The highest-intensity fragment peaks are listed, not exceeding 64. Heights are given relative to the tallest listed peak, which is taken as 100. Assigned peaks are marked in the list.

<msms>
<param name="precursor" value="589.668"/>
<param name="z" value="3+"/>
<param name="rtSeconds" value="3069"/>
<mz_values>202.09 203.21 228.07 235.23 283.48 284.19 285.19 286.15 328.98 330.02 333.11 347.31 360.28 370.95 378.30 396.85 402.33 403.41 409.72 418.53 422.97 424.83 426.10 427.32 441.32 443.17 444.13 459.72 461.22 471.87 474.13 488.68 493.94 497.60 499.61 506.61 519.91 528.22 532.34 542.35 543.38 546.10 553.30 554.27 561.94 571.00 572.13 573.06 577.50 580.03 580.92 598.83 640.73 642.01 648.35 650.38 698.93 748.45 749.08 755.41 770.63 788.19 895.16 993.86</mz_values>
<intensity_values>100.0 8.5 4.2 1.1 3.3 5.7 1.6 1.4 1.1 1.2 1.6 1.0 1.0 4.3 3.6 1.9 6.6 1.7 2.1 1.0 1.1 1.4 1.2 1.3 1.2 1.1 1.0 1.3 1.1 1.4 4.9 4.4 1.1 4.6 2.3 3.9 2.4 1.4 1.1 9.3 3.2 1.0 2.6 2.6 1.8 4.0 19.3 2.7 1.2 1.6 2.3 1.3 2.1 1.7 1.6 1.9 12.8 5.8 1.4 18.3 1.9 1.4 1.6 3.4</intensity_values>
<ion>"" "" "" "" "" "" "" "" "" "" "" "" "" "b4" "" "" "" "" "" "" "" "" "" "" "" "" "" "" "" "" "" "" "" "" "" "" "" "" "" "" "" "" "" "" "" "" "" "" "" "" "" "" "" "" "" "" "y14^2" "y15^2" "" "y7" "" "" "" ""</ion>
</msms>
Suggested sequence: (+42.01)-AGTVTVPSASVPSTPLLK
Match confidence: 98%
Formula: C79H135N19O26 | Calculated mass: 1765.9826 Da | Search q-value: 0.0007

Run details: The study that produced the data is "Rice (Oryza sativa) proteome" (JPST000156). The material is from Oryza sativa. The sample: material: undifferentiated cultured cells; extract: tryptic digest; fraction: SCX flow-through. Proteins were proteolysed with trypsin. Fragment spectra were generated by CID and measured on LTQ Orbitrap. MS2 resolution: low (0.5 m/z tolerance).